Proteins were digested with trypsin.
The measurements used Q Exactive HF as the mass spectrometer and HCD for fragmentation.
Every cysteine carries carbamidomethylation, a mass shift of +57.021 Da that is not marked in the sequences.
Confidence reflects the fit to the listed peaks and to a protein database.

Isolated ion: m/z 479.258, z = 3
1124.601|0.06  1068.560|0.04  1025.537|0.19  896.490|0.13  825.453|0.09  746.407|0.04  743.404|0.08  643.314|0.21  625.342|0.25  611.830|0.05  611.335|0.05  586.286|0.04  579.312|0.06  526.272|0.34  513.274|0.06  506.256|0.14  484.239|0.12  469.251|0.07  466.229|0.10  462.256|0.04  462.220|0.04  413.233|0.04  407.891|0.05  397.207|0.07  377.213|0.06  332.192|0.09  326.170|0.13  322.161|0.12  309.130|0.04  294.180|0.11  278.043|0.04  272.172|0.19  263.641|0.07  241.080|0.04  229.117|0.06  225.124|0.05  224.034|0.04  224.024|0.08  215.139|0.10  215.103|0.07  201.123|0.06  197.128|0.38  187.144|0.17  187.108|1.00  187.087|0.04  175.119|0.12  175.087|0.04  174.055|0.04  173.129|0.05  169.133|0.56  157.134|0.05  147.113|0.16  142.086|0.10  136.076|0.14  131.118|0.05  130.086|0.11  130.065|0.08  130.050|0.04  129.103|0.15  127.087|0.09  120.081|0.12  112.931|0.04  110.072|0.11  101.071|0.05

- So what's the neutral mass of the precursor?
  1434.752 Da = 3 × (m/z − 1.00728).

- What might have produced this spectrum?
  DVPVEASIVGHNAK [99%]

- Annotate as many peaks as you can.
  110.072 [Imm-H]; 129.103 [y1-H2O]; 130.086 [y1-NH3]; 147.113 [y1]; 187.108 [a2]; 201.123 [y2-NH3]; 215.103 [b2]; 263.641 [y5^2+]; 309.130 [internal GHN]; 326.170 [internal PVE]; 332.192 [y3]; 397.207 [internal PVEA]; 407.891 [y12^3+]; 413.233 [y8^2+]; 469.251 [y4]; 484.239 [internal PVEAS]; 513.274 [y10^2+]; 526.272 [y5]; 611.335 [y12^2+]; 625.342 [y6]; 825.453 [y8]; 896.490 [y9]; 1025.537 [y10]; 1124.601 [y11]